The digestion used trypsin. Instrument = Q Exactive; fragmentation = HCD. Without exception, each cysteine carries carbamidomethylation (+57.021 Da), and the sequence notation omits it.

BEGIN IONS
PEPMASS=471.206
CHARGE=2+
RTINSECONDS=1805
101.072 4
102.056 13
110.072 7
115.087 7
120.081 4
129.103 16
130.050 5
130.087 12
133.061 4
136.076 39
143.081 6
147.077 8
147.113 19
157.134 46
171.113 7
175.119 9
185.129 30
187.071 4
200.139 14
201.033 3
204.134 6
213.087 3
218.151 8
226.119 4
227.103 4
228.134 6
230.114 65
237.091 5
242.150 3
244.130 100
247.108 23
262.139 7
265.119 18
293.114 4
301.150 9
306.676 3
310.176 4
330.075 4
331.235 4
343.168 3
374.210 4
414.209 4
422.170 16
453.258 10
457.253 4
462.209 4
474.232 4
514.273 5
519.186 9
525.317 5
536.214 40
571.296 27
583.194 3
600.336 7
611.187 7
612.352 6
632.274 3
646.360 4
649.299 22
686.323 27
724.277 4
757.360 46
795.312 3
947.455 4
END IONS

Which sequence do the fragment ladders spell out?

Precursor: m/z 471.206; charge: 2+; neutral mass: 940.397 Da.

Starting from water plus a proton (19.018), the y series reads from the C-terminus:
y1 147.113: +128.095 = K
y2 262.139: +115.026 = D
y3 422.170: +160.031 = C(+57.02)
y4 536.214: +114.044 = N
y5 649.299: +113.085 = L/I
What is left from the last y ion to MH+: 292.11 = a gap that may be E + Y (this step gives no order)

That gives [gap 292.11]LNCDK; these steps do not settle the rest. L = Leu or Ile.

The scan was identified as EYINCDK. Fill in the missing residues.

Gap 292.11 -> EY (292.106)
Peptide mass: 940.396 Da (calculated).

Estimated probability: 99%
Peak annotations:
102.06,a1
129.10,y1-H2O
130.09,y1-NH3
136.08,immonium Y
147.11,y1
244.13,y2-H2O
262.14,y2
265.12,a2
293.11,b2
422.17,y3
519.19,y4-NH3
536.21,y4
632.27,y5-NH3
649.30,y5